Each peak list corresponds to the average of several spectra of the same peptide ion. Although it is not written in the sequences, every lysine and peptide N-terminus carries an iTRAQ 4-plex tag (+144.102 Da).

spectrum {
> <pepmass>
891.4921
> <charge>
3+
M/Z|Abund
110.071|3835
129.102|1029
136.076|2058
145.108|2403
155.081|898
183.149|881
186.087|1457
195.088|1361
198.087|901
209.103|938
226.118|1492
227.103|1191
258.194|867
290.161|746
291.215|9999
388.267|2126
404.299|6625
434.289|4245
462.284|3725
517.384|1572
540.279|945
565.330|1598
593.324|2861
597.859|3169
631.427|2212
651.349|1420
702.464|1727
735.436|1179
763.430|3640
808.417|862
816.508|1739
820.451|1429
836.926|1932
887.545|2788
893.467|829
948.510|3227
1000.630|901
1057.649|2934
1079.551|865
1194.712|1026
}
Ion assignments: 291.215 is y1 +K | 404.299 is y2 +I | 517.384 is y3 +I | 631.427 is y4 +N | 702.464 is y5 +A | 816.508 is y6 +N | 887.545 is y7 +A | 1000.630 is y8 +I | 1057.649 is y9 +G | 1194.712 is y10 +H | 597.859 is y10 2+ | 258.194 is b1 +L | 462.284 is b3 +GF | 593.324 is b4 +M | 763.430 is b6 +GL | 820.451 is b7 +G | 948.510 is b8 +Q | 1079.551 is b9 +M | 808.417 is b15 2+ | 836.926 is b16 2+ +G | 893.467 is b17 2+ +I | 434.289 is a3 | 565.330 is a4 | 735.436 is a6 | 186.087 is GQ internal | 195.088 is HG internal | 209.103 is AH internal | 110.071 is Imm-H | 145.108 is tag ion
Matches:
#1 LGFMGLGQMGSALAHGIANANIIK (0.99)
PTMs: only the fixed ones | Calculated monoisotopic mass: 2671.4546 Da

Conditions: In terms of species, the sample is from Plasmodium falciparum. Fragmented using HCD.